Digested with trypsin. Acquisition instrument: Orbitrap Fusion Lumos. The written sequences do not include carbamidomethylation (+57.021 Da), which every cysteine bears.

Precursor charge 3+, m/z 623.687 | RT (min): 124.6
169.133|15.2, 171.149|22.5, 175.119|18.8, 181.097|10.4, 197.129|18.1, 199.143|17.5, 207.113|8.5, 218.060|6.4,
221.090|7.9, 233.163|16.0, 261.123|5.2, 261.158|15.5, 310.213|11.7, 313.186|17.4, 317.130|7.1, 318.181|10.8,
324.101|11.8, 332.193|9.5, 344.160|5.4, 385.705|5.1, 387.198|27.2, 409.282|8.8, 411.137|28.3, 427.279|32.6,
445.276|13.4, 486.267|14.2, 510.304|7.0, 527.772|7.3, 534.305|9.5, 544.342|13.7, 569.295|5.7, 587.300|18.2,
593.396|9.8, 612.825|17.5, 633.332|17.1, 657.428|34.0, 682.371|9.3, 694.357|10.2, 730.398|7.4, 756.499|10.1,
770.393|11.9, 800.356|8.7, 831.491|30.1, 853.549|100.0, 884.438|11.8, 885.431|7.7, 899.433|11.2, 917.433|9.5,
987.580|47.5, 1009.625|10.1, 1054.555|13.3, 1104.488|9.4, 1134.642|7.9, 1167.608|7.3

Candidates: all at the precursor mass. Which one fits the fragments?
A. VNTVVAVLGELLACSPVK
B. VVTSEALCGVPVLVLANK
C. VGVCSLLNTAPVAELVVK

Option B, VVTSEALCGVPVLVLANK. How many b and y ions does each candidate match? 0 for A, 12 for B and 0 for C.

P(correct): 0.99
What each peak is:
169.133 → internal-VP-CO
171.149 → a2
197.129 → internal-VP
199.143 → b2
218.060 → internal-CG
261.158 → y2
310.213 → internal-PVL
317.130 → internal-CGV
332.193 → y3
409.282 → internal-VPVL
427.279 → y8 2+
445.276 → y4
544.342 → y5
569.295 → b6-H2O
587.300 → b6
593.396 → internal-PVLVLA
657.428 → y6
682.371 → b7-H2O
756.499 → y7
853.549 → y8
899.433 → b9-H2O
917.433 → b9
1009.625 → y10